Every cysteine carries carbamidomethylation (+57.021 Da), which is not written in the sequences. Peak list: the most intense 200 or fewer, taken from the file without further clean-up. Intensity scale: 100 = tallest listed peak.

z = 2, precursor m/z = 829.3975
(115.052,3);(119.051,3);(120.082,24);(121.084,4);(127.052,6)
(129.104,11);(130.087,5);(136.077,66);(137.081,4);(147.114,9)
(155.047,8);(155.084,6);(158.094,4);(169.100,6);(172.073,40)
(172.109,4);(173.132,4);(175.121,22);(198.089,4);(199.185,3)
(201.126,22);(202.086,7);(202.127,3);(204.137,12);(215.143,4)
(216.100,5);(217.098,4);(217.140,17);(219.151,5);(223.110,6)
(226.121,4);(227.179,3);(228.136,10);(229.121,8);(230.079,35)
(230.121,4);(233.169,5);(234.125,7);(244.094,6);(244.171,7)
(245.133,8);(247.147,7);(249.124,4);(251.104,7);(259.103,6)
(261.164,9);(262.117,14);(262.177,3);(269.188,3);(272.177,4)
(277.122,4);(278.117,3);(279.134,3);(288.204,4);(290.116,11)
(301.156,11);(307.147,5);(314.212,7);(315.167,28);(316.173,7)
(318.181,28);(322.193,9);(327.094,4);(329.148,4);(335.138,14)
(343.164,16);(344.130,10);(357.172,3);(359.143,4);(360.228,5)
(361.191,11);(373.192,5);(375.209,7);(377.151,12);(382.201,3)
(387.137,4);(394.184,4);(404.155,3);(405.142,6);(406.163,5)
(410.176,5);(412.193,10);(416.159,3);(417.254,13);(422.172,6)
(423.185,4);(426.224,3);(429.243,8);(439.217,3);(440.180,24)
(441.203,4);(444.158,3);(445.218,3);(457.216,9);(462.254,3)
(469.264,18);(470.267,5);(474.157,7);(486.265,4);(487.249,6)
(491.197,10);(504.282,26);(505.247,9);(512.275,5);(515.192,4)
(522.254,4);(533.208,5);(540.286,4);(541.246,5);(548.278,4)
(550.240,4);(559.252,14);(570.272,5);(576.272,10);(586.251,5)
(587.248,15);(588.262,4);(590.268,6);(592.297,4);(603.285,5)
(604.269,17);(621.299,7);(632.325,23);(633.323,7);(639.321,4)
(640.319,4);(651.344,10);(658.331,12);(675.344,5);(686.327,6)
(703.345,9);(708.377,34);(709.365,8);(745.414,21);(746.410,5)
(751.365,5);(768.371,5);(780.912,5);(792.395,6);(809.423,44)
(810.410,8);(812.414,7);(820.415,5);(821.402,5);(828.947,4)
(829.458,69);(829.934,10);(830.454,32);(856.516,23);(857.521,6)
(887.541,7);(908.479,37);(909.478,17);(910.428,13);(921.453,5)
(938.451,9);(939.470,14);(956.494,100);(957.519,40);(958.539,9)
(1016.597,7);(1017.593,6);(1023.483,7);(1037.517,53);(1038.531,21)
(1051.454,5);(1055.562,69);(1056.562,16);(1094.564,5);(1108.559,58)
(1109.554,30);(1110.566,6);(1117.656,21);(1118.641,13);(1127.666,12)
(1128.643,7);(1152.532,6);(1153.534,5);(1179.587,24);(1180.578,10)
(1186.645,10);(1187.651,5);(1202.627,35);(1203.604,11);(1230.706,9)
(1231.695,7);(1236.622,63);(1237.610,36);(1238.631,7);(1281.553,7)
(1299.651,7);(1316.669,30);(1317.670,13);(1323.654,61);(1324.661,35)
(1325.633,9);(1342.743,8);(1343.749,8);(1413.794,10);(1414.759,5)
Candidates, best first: {"GNYSGAAEYLYFFR": 0.99}
Mods: none
Calculated monoisotopic mass: 1656.7573 Da
Matched intensity: 29%
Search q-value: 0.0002
From protein: Eukaryotic translation initiation factor 3 subunit E (EIF3E, P60228)
Neutral mass: 1656.780 Da
Termini: one end was not made by the enzyme
Order not shown by the fragments: G1-N2
Fragment matches: 175.121 -> y1, 322.193 -> y2, 469.264 -> y3, 632.325 -> y4, 745.414 -> y5, 908.479 -> y6, 1037.517 -> y7, 1108.559 -> y8, 1179.587 -> y9, 1236.622 -> y10, 1323.654 -> y11, 172.073 -> b2, 335.138 -> b3, 422.172 -> b4, 550.240 -> b6, 158.094 -> y1-NH3, 155.047 -> b2-NH3, 404.155 -> b4-H2O, 405.142 -> b4-NH3, 533.208 -> b6-NH3, 307.147 -> a3, 198.089 -> internal-SGA-H2O, 216.100 -> internal-SGA, 329.148 -> internal-GAAE, 120.082 -> Imm-F, 136.077 -> Imm-Y, 121.084 -> Imm-F iso1, 137.081 -> Imm-Y iso1, 470.267 -> y3 iso1, 633.323 -> y4 iso1, 909.478 -> y6 iso1, 1109.554 -> y8 iso1, 1110.566 -> y8 iso2, 1324.661 -> y11 iso1

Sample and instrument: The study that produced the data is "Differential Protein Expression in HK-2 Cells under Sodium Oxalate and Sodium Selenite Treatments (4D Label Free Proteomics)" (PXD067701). Origin (species): Homo sapiens. The protein sample was treated with trypsin for digestion. MS2 spectra: HCD, acquired on Q Exactive.